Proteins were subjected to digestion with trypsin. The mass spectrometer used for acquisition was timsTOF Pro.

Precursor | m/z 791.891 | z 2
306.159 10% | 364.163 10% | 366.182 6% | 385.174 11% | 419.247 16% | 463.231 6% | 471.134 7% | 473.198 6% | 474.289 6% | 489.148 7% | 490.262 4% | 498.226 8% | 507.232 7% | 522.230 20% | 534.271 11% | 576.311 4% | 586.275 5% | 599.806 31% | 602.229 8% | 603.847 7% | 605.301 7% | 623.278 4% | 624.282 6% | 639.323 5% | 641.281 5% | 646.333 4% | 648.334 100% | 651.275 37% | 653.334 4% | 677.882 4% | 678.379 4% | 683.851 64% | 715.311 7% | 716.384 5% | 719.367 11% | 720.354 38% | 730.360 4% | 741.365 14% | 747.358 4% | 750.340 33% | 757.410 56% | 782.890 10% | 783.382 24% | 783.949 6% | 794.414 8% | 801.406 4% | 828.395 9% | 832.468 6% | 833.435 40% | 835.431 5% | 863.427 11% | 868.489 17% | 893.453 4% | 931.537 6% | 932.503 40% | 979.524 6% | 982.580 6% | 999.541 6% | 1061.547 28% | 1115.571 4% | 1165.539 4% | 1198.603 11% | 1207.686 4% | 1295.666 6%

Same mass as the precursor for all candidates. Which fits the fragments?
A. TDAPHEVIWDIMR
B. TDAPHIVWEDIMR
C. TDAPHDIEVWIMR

Which one? A, TDAPHEVIWDIMR.

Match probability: 0.99
Explained peaks: y2 = 306.159, int. PHE = 364.163, b4 = 385.174, y3 = 419.247, int. PHEV = 463.231, b5 = 522.230, y4 = 534.271, int. PHEVI = 576.311, y9²⁺ = 599.806, a6 = 623.278, y10²⁺ = 648.334, b6 = 651.275, y11²⁺ = 683.851, y5 = 720.354, y12²⁺ = 741.365, b7 = 750.340, prec-H2O²⁺ = 782.890, prec-NH3²⁺ = 783.382, y6 = 833.435, a8 = 835.431, b8 = 863.427, y7 = 932.503, y8 = 1061.547, y9 = 1198.603, y10 = 1295.666